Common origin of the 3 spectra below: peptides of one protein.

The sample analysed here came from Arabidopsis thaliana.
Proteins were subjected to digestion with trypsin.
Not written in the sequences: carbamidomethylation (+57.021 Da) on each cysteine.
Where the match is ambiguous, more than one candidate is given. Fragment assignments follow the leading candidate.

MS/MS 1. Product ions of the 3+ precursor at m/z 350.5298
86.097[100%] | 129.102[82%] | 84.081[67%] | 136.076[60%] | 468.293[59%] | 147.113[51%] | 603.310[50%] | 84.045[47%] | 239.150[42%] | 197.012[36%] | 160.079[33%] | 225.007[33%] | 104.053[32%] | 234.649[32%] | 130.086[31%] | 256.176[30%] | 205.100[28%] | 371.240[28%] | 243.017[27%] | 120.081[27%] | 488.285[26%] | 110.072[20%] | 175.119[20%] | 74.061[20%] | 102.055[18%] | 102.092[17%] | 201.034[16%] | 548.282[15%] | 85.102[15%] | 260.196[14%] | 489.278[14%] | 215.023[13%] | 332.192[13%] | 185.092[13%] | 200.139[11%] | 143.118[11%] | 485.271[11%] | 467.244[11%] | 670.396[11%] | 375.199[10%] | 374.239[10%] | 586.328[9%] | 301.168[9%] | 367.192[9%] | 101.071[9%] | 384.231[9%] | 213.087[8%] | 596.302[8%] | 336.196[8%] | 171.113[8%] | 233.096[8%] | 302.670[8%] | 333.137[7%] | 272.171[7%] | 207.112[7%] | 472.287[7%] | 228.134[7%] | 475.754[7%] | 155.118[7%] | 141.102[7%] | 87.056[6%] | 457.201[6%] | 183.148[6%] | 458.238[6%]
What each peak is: {"147.113": "y1 +K", "74.061": "y1(2+)", "260.196": "y2 +L", "374.239": "y3 +N", "475.754": "y7(2+)", "256.176": "b2 +VR", "548.282": "b4 +YE", "129.102": "y1-H2O", "130.086": "y1-NH3", "485.271": "y4-NH3", "467.244": "y7-NH3(2+)", "239.150": "b2-NH3", "84.045": "immonium E-H2O", "84.081": "immonium K-NH3", "86.097": "immonium L/I", "87.056": "immonium N", "101.071": "immonium Q", "102.055": "immonium E", "136.076": "immonium Y"}
Possible identities:
- VRYEQNLK, probability 99%

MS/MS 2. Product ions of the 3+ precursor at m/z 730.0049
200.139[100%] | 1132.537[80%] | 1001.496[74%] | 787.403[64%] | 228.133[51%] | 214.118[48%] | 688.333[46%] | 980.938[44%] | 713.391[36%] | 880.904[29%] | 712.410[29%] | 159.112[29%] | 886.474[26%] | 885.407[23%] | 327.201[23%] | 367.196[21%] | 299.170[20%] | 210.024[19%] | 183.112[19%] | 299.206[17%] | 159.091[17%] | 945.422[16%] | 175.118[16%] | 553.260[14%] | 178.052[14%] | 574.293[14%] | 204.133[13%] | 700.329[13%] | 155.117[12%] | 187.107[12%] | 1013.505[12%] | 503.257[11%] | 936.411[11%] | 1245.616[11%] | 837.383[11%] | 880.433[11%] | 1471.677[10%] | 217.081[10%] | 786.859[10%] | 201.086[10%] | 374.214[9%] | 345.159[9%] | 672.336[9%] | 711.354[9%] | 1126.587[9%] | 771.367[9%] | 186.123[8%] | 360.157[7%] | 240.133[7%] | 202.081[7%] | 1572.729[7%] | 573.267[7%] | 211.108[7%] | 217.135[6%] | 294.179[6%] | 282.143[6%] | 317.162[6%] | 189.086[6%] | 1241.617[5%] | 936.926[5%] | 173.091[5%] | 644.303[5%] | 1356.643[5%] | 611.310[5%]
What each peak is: {"204.133": "y2 +GK", "367.196": "y3 +Y", "553.260": "y5 +GE", "700.329": "y6 +F", "771.367": "y7 +A", "885.407": "y8 +N", "1013.505": "y9 +K", "1126.587": "y10 +L", "1241.617": "y11 +D", "1356.643": "y12 +D", "1471.677": "y13 +D", "1572.729": "y14 +T", "786.859": "y14(2+)", "837.383": "y15(2+) +T", "880.904": "y16(2+) +S", "945.422": "y17(2+) +E", "980.938": "y18(2+) +A", "228.133": "b2 +NL", "299.170": "b3 +A", "186.123": "y2-H2O", "187.107": "y2-NH3", "936.411": "y17-H2O(2+)", "211.108": "b2-NH3", "282.143": "b3-NH3", "200.139": "a2"}
Possible identities:
- NLAESTTDDDLKNAFGEYGK, probability 99%

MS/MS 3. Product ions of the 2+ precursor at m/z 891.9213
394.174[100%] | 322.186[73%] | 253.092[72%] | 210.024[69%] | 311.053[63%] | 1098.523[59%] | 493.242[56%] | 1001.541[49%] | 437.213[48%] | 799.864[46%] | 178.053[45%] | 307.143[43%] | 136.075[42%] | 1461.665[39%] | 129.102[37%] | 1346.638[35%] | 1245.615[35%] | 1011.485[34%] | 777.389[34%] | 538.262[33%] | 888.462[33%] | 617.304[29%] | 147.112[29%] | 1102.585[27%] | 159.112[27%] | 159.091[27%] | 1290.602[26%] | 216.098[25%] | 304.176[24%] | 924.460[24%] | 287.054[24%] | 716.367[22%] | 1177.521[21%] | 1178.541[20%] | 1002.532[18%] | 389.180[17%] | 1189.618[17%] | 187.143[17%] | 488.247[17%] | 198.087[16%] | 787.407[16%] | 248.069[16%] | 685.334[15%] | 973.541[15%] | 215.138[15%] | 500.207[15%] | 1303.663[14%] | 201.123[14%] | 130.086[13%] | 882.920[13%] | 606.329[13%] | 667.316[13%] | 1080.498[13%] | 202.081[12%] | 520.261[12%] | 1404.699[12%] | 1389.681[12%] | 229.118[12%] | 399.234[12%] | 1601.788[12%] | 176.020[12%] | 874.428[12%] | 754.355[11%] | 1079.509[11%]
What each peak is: {"147.112": "y1 +K", "307.143": "y2 +C", "394.174": "y3 +S", "493.242": "y4 +V", "606.329": "y5 +I", "777.389": "y7 +GN", "924.460": "y8 +F", "1011.485": "y9 +S", "1098.523": "y10 +S", "1346.638": "y12 +TF", "1461.665": "y13 +D", "799.864": "y14(2+) +H", "322.186": "b3 +ALH", "437.213": "b4 +D", "538.262": "b5 +T", "685.334": "b6 +F", "1177.521": "b11", "1290.602": "b12 +I", "1389.681": "b13 +V", "129.102": "y1-H2O", "130.086": "y1-NH3", "304.176": "b3-H2O", "667.316": "b6-H2O", "754.355": "b7-H2O", "882.920": "prec-H2O(2+)", "248.069": "internal SC", "253.092": "internal HD"}
Possible identities:
- ALHDTFSSFGNIVSCK, probability 90%

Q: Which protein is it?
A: Polyadenylate-binding protein 2 (PAB2, P42731).

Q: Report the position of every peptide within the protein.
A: ALHDTFSSFGNIVSCK (139-154), NLAESTTDDDLKNAFGEYGK (221-240), VRYEQNLK (302-309).

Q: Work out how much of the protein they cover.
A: 44 of 629 residues covered (7%).